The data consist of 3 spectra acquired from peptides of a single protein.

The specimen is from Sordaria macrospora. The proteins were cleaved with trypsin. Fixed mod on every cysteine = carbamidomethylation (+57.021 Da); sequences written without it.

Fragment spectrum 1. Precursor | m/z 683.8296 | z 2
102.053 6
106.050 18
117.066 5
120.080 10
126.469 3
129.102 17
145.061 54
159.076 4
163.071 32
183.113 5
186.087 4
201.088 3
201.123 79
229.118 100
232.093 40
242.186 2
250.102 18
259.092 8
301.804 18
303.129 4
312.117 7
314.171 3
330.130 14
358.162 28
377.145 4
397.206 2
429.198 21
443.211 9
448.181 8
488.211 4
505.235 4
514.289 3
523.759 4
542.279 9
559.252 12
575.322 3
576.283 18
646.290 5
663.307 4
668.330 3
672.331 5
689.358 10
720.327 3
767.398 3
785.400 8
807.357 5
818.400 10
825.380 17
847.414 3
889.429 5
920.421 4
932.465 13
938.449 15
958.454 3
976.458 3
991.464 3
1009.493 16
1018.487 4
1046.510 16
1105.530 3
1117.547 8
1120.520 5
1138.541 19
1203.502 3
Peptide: VEEALKDFNASGS
Certainty: very high, 99%
Peak labels:
106.050 → y1+
163.071 → y2+
250.102 → y3+
825.380 → y8+
938.449 → y9+
1009.493 → y10+
1138.541 → y11+
229.118 → b2+
358.162 → b3+
429.198 → b4+
542.279 → b5+
785.400 → b7+
932.465 → b8+
1046.510 → b9+
523.759 → b9++
1117.547 → b10+
145.061 → y2-H2O+
232.093 → y3-H2O+
303.129 → y4-H2O+
807.357 → y8-H2O+
1120.520 → y11-H2O+
767.398 → b7-H2O+
201.123 → a2+
514.289 → a5+
159.076 → internal-AS
186.087 → internal-NA
201.088 → internal-EA
242.186 → internal-LK
259.092 → internal-EE
312.117 → internal-EEA-H2O
314.171 → internal-EAL
330.130 → internal-EEA
377.145 → internal-DFN
443.211 → internal-EEAL
448.181 → internal-DFNA
120.080 → immonium F

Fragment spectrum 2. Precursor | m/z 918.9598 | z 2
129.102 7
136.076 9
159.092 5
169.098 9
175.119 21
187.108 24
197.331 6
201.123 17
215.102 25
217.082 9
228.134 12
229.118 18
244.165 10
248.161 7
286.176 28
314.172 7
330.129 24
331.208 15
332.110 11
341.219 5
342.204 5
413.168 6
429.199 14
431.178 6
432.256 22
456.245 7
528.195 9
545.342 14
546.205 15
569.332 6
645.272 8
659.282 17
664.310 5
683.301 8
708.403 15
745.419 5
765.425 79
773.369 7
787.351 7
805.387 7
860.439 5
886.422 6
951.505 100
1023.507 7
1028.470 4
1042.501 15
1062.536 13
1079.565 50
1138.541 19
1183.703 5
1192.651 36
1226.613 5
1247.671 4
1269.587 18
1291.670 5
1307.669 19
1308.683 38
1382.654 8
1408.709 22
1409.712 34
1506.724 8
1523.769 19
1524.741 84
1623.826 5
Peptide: VN[Deamidated]VDTDLQWGYLTGVR
Certainty: very high, 98%
Peak labels:
175.119 → y1+
331.208 → y3+
432.256 → y4+
545.342 → y5+
708.403 → y6+
765.425 → y7+
951.505 → y8+
1079.565 → y9+
1192.651 → y10+
1307.669 → y11+
1408.709 → y12+
1523.769 → y13+
215.102 → b2+
314.172 → b3+
429.199 → b4+
645.272 → b6+
886.422 → b8+
1506.724 → b13+
1062.536 → y9-NH3+
187.108 → a2+
286.176 → a3+
201.123 → internal-DL-CO
217.082 → internal-DT
229.118 → internal-DL
330.129 → internal-N[Deamidated]VD
332.110 → internal-DTD
431.178 → internal-N[Deamidated]VDT
136.076 → immonium Y
159.092 → immonium W
1409.712 → y12+ 13C

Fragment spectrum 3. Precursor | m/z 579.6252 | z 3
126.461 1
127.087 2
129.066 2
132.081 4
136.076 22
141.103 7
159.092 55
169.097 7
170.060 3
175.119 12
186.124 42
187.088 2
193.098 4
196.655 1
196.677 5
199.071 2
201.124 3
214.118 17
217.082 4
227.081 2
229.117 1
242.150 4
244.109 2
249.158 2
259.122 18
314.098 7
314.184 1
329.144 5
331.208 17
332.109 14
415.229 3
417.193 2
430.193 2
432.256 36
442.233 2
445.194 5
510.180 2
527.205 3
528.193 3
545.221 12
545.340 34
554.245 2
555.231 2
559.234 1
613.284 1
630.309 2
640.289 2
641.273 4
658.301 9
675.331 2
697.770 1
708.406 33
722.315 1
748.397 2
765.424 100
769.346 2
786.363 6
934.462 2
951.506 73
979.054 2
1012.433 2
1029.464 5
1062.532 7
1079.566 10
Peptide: NVDTDLQWGYLTGVR
Certainty: very high, 99%
Peak labels:
175.119 → y1+
331.208 → y3+
432.256 → y4+
545.340 → y5+
708.406 → y6+
765.424 → y7+
951.506 → y8+
1079.566 → y9+
214.118 → b2+
329.144 → b3+
430.193 → b4+
545.221 → b5+
658.301 → b6+
786.363 → b7+
1029.464 → b9+
314.184 → y3-NH3+
415.229 → y4-NH3+
748.397 → y7-NH3+
1062.532 → y9-NH3+
527.205 → b5-H2O+
528.193 → b5-NH3+
640.289 → b6-H2O+
641.273 → b6-NH3+
1012.433 → b9-NH3+
186.124 → a2+
630.309 → a6+
199.071 → internal-DT-H2O
201.124 → internal-DL-CO
217.082 → internal-DT
229.117 → internal-DL
242.150 → internal-LQ
244.109 → internal-WG
314.098 → internal-DTD-H2O
332.109 → internal-DTD
445.194 → internal-DTDL
136.076 → immonium Y
159.092 → immonium W

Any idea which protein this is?
Fructose-bisphosphate aldolase (SMACR_08213, A0A8S8ZDL3).

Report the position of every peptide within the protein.
VNVDTDLQWGYLTGVR (289-304), NVDTDLQWGYLTGVR (290-304), VEEALKDFNASGS (349-361).

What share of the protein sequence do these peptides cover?
Covered: 29 of 362 residues = 8%.